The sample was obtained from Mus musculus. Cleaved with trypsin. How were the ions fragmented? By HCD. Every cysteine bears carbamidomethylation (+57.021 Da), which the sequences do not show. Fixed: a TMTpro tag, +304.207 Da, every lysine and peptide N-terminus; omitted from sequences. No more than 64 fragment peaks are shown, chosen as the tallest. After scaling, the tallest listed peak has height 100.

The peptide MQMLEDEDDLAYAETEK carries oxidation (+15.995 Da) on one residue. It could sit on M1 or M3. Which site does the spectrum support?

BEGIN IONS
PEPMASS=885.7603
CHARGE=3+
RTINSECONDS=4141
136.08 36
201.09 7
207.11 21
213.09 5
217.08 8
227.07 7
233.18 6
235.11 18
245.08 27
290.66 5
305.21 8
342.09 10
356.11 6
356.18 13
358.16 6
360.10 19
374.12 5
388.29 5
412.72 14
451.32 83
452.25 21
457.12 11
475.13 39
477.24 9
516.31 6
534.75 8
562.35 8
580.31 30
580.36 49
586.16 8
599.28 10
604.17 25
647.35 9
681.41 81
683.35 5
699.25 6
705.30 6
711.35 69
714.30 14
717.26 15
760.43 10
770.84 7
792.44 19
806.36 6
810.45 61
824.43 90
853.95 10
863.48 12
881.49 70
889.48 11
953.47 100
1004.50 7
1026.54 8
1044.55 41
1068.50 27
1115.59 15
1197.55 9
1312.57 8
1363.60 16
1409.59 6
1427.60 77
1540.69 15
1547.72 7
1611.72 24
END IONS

The observation of b1 at 452.25 and b2 at 580.31 is consistent with M1 and inconsistent with M3. The site of modification is M1; the peptide is M[+15.9949]QMLEDEDDLAYAETEK.

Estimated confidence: 0.99
Annotation: 451.32 y1 | 580.36 y2 | 681.41 y3 | 810.45 y4 | 881.49 y5 | 1044.55 y6 | 1115.59 y7 | 452.25 b1 | 580.31 b2 | 711.35 b3 | 824.43 b4 | 953.47 b5 | 1068.50 b6 | 1197.55 b7 | 1312.57 b8 | 1427.60 b9 | 1540.69 b10 | 1611.72 b11 | 562.35 y2-H2O | 792.44 y4-H2O | 863.48 y5-H2O | 1026.54 y6-H2O | 516.31 b2-CH4SO | 647.35 b3-CH4SO | 760.43 b4-CH4SO | 889.48 b5-CH4SO | 1004.50 b6-CH4SO | 1363.60 b9-CH4SO | 1409.59 b9-H2O | 1547.72 b11-CH4SO | 683.35 a3 | 201.09 int. AE | 207.11 int. AY-CO | 217.08 int. ED-CO | 227.07 int. ED-H2O | 235.11 int. AY | 245.08 int. ED | 342.09 int. DED-H2O | 356.11 int. EDE-H2O | 358.16 int. LED | 360.10 int. DED | 374.12 int. EDE | 475.13 int. DEDD | 136.08 imm(Y) | 305.21 cleaved tag